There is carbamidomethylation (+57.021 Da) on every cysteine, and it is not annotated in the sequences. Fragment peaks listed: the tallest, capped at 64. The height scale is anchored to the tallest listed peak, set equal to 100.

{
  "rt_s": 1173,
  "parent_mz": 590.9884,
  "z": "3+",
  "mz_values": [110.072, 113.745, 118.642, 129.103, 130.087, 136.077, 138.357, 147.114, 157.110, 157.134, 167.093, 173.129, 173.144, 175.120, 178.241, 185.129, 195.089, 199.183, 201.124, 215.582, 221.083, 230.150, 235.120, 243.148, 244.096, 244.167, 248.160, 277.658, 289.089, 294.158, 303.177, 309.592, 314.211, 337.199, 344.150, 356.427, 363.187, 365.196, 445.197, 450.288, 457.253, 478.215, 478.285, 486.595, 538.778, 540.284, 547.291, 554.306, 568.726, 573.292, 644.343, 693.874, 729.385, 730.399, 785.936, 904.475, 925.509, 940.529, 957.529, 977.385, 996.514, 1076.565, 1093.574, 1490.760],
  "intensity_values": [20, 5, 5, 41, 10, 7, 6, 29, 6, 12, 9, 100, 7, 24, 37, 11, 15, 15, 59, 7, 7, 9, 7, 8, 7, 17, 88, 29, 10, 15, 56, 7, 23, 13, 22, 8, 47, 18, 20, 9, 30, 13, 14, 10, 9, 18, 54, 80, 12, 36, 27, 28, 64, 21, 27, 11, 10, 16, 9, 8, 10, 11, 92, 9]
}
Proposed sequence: SLIAVGHPAENKPPANR
Posterior probability: 0.90
Other contenders: none found
Formula: C77H127N25O23
Calculated mass: 1769.9537 Da
Precursor mass error: -5.8 ppm
Intensity explained: 55%
Backbone bonds with an ion: 9 of 16
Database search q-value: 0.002
Protein's organism: Moorella thermoacetica
Neutral mass: 1769.943 Da
Termini: one end was not made by the enzyme
Order not fixed by the main ion series: S1-L2, G6-H7, A9-K12, P14-N16
Peak assignments: imm(H) 110.072; y1-18 157.110; internal IA-28 157.134; internal GH-28 167.093; a2 173.129; y1 175.120; internal IA 185.129; internal GH 195.089; b2 201.124; internal HP 235.120; internal EN 244.096; y5(2+) 277.658; internal VGH 294.158; b3 314.211; internal AVGH 365.196; y4 457.253; y14(3+) 486.595; y10-17(2+) 538.778; y10(2+) 547.291; y5 554.306; y12(2+) 644.343; y13(2+) 693.874; y14(2+) 729.385; y15(2+) 785.936; b10-18 957.529; y9 996.514; y10-17 1076.565; y10 1093.574

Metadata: Origin (species): Moorella thermoacetica ATCC 39073. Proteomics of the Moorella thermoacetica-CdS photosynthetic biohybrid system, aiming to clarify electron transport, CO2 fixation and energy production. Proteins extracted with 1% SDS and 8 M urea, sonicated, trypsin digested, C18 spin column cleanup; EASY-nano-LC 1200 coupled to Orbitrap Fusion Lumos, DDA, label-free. Experimental condition: strain: ATCC 39073. Peptides were generated by digestion with trypsin. Instrument: Orbitrap Fusion Lumos (fragmentation by HCD).